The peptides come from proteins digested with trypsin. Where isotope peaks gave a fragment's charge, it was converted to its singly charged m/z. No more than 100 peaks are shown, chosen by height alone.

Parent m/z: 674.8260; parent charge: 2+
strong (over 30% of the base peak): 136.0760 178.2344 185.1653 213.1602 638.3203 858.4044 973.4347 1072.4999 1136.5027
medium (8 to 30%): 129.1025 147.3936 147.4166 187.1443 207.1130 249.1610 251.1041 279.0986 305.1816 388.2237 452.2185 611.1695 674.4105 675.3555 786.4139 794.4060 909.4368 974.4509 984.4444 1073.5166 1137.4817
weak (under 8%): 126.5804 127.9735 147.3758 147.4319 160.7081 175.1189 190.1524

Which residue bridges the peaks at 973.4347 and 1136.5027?
The distance between the peaks is 163.0680, which fits the residue mass of tyrosine (Y), 163.0633.

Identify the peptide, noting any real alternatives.
VLYDGYSVM[Oxidation]TGK
Confidence: secure
Other possibilities: nothing close

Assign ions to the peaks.
y1-H2O at 129.1025; Y immonium at 136.0760; a2 at 185.1653; b2 at 213.1602; int. YS at 251.1041; int. YD at 279.0986; y3 at 305.1816; y4 at 452.2185; y6 at 638.3203; y8-CH4SO at 794.4060; y8 at 858.4044; y9-CH4SO at 909.4368; y9 at 973.4347; y10-CH4SO at 1072.4999; y10 at 1136.5027

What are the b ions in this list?
b2.

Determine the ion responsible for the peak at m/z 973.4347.
It is y9 at m/z 973.4347: the last 9 residues (DGYSVMTGK), charge 1+.

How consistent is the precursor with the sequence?
Theoretical m/z = 674.8263, thus error = -0.4 ppm.